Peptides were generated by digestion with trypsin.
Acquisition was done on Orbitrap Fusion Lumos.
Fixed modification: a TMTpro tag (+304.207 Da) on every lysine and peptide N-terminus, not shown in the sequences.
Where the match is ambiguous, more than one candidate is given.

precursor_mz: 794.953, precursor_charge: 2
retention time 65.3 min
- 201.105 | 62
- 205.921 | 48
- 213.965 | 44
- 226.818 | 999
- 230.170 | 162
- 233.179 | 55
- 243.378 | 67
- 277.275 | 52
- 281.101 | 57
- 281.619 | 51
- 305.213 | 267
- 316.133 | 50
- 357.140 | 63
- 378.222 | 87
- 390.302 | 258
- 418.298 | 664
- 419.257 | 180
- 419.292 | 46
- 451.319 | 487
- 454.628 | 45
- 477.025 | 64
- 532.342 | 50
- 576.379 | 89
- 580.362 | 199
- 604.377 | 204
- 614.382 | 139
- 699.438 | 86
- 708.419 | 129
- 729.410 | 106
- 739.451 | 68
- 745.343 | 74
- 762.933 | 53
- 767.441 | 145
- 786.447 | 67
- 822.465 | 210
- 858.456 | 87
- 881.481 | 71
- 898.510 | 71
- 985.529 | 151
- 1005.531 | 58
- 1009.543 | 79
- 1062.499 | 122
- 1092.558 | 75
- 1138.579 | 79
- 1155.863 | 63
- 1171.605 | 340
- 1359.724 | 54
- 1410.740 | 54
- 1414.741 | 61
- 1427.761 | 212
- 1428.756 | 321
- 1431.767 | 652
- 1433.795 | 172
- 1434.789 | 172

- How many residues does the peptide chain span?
  A total of 7 residues.

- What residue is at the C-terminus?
  K (lysine).

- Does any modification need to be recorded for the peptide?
  Modifications to report: none.

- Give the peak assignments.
  451.32: y1, 580.36: y2, 708.42: y3, 822.47: y4, 985.53: y5, 1171.61: y6, 418.30: b1, 604.38: b2, 767.44: b3, 881.48: b4, 1009.54: b5, 1138.58: b6, 390.30: a1, 576.38: a2, 739.45: a3, 305.21: whole tag

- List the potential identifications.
  LWYNQEK
Assignment confidence: 0.99

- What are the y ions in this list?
  y1, y2, y3, y4, y5 and y6.

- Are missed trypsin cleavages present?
  No, none.

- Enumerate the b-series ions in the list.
  b1, b2, b3, b4, b5 and b6.

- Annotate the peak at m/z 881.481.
  The peak at m/z 881.481 is assigned to b4, which represents the first 4 residues (LWYN), charge 1+.